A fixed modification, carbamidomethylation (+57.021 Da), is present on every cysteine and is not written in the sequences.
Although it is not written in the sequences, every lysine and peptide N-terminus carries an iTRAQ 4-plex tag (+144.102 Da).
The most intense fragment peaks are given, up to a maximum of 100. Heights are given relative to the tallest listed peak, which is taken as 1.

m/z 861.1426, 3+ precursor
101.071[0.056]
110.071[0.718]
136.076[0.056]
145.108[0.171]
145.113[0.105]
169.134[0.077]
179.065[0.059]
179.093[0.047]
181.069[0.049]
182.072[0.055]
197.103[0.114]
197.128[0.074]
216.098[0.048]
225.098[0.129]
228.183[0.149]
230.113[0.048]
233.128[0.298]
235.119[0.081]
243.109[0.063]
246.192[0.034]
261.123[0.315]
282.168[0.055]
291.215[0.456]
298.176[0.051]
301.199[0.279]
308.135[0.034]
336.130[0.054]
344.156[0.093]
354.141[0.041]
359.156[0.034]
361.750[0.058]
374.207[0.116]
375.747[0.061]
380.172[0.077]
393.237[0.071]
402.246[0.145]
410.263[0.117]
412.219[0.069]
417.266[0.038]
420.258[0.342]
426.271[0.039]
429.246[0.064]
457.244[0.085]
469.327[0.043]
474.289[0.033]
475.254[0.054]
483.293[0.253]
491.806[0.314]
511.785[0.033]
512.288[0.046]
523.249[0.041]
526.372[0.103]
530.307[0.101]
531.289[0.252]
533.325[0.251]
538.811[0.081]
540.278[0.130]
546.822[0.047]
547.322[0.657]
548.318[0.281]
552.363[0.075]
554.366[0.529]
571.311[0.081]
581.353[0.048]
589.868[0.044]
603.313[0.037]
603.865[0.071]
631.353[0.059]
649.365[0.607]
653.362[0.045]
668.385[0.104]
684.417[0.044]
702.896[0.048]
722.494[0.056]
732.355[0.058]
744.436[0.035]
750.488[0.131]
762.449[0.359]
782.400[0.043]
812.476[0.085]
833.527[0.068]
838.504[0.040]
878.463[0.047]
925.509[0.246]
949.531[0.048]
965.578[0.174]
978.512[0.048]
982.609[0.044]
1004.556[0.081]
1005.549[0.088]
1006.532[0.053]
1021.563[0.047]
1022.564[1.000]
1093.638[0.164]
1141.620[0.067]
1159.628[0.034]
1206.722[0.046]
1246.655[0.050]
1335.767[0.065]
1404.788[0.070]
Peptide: HKPVTNQIESHPYLTQEK
Estimated confidence: 0.99
Competing matches: none
Modifications: only the fixed ones
Error: +1.3 ppm
Explained intensity: 79%
Backbone bonds with an ion: 16 of 17
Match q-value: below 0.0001
From protein: Aldo-keto reductase family 1 member B7 (Akr1b7, P21300)
Taxon: Mus musculus
Peaks accounted for: 1022.564 (y7), 110.071 (imm H), 547.322 (b7++), 649.365 (y4), 554.366 (b2), 291.215 (y1), 762.449 (y5), 420.258 (y2), 261.123 (internal PY), 233.128 (internal PY-CO), 548.318 (y3), 483.293 (b6++), 531.289 (y3-NH3), 925.509 (y6), 965.578 (b6), 145.108 (tag ion), 1093.638 (b7), 402.246 (y2-H2O), 750.488 (b4), 540.278 (internal PVTNQ), 225.098 (internal SH), 374.207 (internal PYL), 197.103 (internal SH-CO), 668.385 (b9++), 526.372 (a2), 530.307 (y3-H2O), 344.156 (internal TNQ), 457.244 (internal TNQI), 1004.556 (y7-H2O), 235.119 (internal HP), 538.811 (b7-NH3++), 571.311 (y8-H2O++), 169.134 (internal PV-CO), 197.128 (internal PV), 603.865 (b8++), 1404.788 (b10-H2O), 412.219 (internal PVTN), 833.527 (b5-H2O), 1141.620 (y8-H2O), 1335.767 (b9), 243.109 (internal NQ), 375.747 (b4++), 631.353 (y4-H2O), 732.355 (internal PYLTQE), 722.494 (a4), 101.071 (imm Q), 136.076 (imm Y), 282.168 (b1), 336.130 (internal ESH-H2O), 475.254 (internal PYLT), 298.176 (internal PVT), 1246.655 (y9), 702.896 (b10-H2O++), 216.098 (internal TN), 230.113 (internal TQ), 1206.722 (b8), 653.362 (internal PVTNQI), 469.327 (internal KPV), 354.141 (internal ESH), 426.271 (b5++), 417.266 (b5-H2O++), 603.313 (internal PYLTQ), 744.436 (y5-H2O), 359.156 (internal TQE), 1159.628 (y8), 474.289 (b6-H2O++), 511.785 (y7++)

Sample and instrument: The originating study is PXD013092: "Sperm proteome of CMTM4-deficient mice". Derived from Mus musculus. Conditions of this sample: material: sperm; itraq mix: Cmtm4 knockout and wild type. Peptides were generated by digestion with trypsin. MS/MS acquired on Q Exactive.